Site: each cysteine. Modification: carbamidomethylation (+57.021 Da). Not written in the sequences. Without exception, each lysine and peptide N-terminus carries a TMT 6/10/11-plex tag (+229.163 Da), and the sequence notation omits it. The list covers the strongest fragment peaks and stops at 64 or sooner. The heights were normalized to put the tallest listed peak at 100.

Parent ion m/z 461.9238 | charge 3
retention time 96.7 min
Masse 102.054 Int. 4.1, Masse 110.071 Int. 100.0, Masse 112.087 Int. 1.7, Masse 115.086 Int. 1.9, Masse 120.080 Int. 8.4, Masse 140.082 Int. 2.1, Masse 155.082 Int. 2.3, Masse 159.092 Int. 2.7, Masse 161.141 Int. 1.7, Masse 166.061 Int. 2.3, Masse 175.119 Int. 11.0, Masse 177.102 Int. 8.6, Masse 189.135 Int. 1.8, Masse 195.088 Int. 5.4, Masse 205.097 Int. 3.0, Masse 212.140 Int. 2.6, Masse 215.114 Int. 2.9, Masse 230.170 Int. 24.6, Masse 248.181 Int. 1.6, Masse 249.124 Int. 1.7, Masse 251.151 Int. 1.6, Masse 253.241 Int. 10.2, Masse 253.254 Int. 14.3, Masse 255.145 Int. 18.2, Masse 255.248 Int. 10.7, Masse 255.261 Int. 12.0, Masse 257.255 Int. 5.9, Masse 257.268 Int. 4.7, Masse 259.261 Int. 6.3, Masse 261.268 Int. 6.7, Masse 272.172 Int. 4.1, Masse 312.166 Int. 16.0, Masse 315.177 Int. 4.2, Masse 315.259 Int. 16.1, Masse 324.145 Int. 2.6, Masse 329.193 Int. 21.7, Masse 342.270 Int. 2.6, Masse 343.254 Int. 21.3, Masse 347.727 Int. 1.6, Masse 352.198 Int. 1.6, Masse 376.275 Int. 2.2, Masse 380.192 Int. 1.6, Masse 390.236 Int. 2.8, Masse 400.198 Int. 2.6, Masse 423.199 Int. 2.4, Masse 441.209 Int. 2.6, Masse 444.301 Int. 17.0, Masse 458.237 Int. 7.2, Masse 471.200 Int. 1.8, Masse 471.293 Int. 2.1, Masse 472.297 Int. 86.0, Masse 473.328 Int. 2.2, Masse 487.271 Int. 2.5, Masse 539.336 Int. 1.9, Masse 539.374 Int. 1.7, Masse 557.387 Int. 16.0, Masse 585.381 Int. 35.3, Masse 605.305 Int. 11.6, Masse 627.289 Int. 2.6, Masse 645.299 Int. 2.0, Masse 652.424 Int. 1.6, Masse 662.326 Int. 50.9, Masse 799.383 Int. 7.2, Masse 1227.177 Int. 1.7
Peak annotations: y1 (175.12); y2 (272.17); y3 (329.19); y4 (458.24); y5 (605.31); y6 (662.33); y7 (799.38); y7^2+ (400.20); b1 (343.25); b2 (472.30); b3 (585.38); b5^2+ (390.24); y2-NH3 (255.15); y3-NH3 (312.17); y4-NH3 (441.21); y6-NH3 (645.30); a1 (315.26); a2 (444.30); a3 (557.39); int GP (155.08); int GF-CO (177.10); int HG (195.09); int GF (205.10); int LH (251.15); int ELH (380.19); int HGFE (471.20); E immonium (102.05); H immonium (110.07); R-NH3 immonium (112.09); F immonium (120.08); cleaved tag (230.17)
Peptide call: IELHGFEGPR
Posterior probability: 0.99
Mods: only the fixed ones; Formula: C60[13C]4H99N16[15N]O17; Monoisotopic mass: 1382.7509 Da; Intensity explained: 80%; Bonds covered: 9 of 9; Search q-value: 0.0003; Order not shown by the fragments: none

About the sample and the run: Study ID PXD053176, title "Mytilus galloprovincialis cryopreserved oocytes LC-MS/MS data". Taxon: Mytilus galloprovincialis. Sample conditions: material: oocytes; multiplexed conditions: seawater control, DMSO 1.5 M, ethylene glycol 1.5 M, each cryoprotectant with flash freezing or monitored slow freezing; fraction: 4. Proteins were digested with trypsin. Mass spectrometer used: LTQ Orbitrap Elite.